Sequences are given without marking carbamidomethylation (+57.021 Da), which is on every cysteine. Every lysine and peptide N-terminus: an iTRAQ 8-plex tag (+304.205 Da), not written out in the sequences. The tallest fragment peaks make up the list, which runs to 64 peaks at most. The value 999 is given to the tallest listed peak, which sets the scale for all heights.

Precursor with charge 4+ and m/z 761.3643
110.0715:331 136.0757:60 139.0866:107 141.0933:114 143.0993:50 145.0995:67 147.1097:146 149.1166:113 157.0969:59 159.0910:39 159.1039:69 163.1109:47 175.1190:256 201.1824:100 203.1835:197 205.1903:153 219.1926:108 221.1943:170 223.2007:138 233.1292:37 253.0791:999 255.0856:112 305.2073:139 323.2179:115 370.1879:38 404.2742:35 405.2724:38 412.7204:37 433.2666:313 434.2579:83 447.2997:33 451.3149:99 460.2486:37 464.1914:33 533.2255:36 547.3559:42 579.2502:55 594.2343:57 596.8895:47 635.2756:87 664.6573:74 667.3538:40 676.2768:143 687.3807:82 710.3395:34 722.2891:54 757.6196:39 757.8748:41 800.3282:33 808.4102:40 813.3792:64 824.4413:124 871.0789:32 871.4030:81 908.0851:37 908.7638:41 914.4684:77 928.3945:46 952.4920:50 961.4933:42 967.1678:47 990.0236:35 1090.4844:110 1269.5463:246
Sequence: QPYDENGFRPDGCLHQHNILGDR (fairly confident)
PTMs: only the fixed ones
Formula: C123[13C]7H196N41[15N]O41S
Monoisotopic mass: 3041.4469 Da
Intensity explained: 23%
Bonds covered: 9 of 22
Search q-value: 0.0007
Peak identities: 110.0715 (immonium H), 136.0757 (immonium Y), 175.1190 (y1), 405.2724 (a1), 412.7204 (y7++), 433.2666 (b1), 460.2486 (y4), 664.6573 (y17+++), 687.3807 (y6), 710.3395 (y12++), 808.4102 (b4), 824.4413 (y7), 952.4920 (y8)

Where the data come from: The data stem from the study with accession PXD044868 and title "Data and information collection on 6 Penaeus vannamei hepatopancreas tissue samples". Taxonomy: Penaeus vannamei. Sample conditions: material: hepatopancreas; treatment: white spot syndrome virus infection; time: 12 h post infection. The proteins had been digested by trypsin. The instrument used was Q Exactive HF.